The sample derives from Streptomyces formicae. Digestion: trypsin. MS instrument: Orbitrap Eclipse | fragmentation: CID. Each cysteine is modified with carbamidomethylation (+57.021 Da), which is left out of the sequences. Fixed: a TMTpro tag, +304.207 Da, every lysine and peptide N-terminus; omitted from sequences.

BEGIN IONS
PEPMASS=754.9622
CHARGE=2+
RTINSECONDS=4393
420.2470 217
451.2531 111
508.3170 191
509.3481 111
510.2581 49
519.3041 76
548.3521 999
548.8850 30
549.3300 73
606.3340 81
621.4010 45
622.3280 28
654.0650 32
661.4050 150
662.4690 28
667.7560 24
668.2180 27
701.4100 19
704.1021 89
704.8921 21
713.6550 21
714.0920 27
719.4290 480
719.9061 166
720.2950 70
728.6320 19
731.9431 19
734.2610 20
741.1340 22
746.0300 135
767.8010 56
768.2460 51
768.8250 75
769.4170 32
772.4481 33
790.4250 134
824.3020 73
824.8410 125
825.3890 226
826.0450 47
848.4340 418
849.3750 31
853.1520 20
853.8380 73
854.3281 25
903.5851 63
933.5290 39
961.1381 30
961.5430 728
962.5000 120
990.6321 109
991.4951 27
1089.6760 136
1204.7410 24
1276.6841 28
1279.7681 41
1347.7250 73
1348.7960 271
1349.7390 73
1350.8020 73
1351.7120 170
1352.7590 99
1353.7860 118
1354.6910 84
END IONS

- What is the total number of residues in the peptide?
  Residue count: 8.

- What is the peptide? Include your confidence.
  - DVSIEIPK, confident, 99%

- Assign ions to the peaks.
  b1: 420.2470
b2: 519.3041
y2: 548.3521
b3: 606.3340
b4-H2O: 701.4100
b4: 719.4290
b5: 848.4340
y5: 903.5851
b6: 961.5430
y6: 990.6321
y7: 1089.6760

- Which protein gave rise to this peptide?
  UvrABC system protein A (KY5_0719c, A0A291Q2M3), residues 33 to 40.

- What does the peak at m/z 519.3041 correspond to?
  The peak at m/z 519.3041 comes from b2, that is, the first 2 residues (DV), charge 1+.

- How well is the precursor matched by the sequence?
  The m/z should be 754.9626 in theory, so the error is -0.6 ppm.